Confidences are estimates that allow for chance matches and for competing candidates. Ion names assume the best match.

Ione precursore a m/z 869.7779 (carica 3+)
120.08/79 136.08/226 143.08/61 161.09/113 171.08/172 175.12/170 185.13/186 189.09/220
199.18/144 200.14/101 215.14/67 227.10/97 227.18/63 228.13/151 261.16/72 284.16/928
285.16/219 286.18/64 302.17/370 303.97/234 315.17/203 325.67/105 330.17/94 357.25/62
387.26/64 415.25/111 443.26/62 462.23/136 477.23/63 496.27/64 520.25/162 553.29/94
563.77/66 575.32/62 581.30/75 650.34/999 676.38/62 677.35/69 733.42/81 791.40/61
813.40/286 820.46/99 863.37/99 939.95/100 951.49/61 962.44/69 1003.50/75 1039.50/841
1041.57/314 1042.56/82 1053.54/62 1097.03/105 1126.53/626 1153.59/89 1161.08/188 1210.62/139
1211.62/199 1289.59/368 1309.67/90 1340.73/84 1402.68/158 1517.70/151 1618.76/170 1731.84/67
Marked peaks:
* 175.12 = y1
* 496.27 = y4
* 553.29 = y5
* 650.34 = y6
* 325.67 = y6^2
* 813.40 = y7
* 1039.50 = y9
* 520.25 = y9^2
* 1126.53 = y10
* 563.77 = y10^2
* 1289.59 = y11
* 1402.68 = y12
* 1517.70 = y13
* 1618.76 = y14
* 1731.84 = y15
* 939.95 = y16^2
* 1097.03 = y19^2
* 1153.59 = y20^2
* 189.09 = b2
* 302.17 = b3
* 415.25 = b4
* 171.08 = b2-H2O
* 284.16 = b3-H2O
* 161.09 = a2
* 387.26 = a4
* 199.18 = int(LI-CO)
* 200.14 = int(IN-CO)
* 215.14 = int(TL)
* 227.10 = int(PE)
* 227.18 = int(LI)
* 228.13 = int(IN)
* 261.16 = int(LF)
* 315.17 = int(INS)
* 330.17 = int(LTD)
* 462.23 = int(NSLF)
* 120.08 = F immonium
* 136.08 = Y immonium
Likeliest peptide: STLINSLFLTDLYSPEYPGPSHR, probability 0.99
Mods: none; Elemental formula: C119H179N29O37; Calculated monoisotopic mass: 2606.3017 Da; Cleavages seen: 16 of 22; From protein: Septin-7 (SEPTIN7, Q16181)
Probably mixed in: LATPTYGDLNHLVSATMSGVTTSLR (3+, m/z 869.11): b2 185.13, b3 286.18, y7 733.42, y8 820.46, y9 951.49, y13 1309.67

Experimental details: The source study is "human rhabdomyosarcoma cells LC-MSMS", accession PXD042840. Derived from Homo sapiens. Sample conditions: strain: RD cell line; EV-A71 strain H; material: cells; medium: DMEM with 2% FBS; treatment: EV-A71 infection + vehicle (PBS); dose: MOI 0.01; time: 24 h. The peptides come from proteins digested with trypsin. The instrument was Q Exactive HF, and the fragmentation method was HCD.